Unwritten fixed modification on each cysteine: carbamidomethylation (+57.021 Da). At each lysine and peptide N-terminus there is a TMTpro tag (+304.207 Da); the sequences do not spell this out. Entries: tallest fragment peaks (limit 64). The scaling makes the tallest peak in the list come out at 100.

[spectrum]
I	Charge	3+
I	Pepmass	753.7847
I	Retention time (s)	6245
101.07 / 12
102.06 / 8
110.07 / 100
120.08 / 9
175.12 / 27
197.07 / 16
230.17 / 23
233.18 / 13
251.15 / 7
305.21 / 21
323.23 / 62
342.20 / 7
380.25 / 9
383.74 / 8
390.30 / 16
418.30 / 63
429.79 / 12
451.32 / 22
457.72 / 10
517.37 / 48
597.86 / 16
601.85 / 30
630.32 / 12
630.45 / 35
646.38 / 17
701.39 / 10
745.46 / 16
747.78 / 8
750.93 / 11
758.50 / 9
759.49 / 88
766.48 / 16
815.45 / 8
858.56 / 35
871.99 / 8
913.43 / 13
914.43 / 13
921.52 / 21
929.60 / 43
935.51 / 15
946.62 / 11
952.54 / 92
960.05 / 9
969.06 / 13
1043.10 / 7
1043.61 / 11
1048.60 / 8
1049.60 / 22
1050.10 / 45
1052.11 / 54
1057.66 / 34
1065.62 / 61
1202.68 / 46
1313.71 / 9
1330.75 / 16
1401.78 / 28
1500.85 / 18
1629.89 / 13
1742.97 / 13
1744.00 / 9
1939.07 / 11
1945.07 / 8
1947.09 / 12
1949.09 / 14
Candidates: unidentified

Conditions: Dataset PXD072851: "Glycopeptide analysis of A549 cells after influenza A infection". The sample: organism: Homo sapiens; influenza A virus; strain: A549; material: cells; fraction: F14. Peptides were produced with trypsin as the protease. These are HCD spectra.